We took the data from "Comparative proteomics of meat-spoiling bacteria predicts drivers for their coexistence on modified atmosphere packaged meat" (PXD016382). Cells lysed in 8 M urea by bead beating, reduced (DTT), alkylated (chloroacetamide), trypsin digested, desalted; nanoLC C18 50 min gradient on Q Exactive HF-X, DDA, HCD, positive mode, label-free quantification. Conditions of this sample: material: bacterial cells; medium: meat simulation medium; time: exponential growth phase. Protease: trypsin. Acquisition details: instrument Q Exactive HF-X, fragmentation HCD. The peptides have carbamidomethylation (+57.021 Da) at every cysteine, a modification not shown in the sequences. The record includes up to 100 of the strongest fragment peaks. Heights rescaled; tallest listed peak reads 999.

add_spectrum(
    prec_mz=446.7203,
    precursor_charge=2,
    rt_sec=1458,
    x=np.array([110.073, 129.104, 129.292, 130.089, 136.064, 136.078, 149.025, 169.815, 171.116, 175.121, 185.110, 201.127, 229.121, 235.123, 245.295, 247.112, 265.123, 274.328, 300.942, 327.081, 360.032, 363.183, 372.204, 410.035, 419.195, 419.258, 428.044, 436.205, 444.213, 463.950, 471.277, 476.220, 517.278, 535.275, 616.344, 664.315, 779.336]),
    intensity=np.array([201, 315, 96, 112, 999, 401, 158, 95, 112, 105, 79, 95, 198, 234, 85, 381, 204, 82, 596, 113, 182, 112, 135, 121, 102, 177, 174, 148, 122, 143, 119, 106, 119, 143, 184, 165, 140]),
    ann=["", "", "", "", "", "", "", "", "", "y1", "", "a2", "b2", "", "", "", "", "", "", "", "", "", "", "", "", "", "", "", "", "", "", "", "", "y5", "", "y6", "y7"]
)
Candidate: LDEAM[Oxidation]AAR - 90%
Chemical formula: C35H61N11O14S
Theoretical neutral mass: 891.4120 Da
Share of listed intensity explained: 12%
Bonds covered: 4 of 7
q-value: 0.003
From protein: Probable glycine dehydrogenase (decarboxylating) subunit 2 (gcvPB, A0A2X0QD22)
Residues: 470-477
Taxon: Brochothrix thermosphacta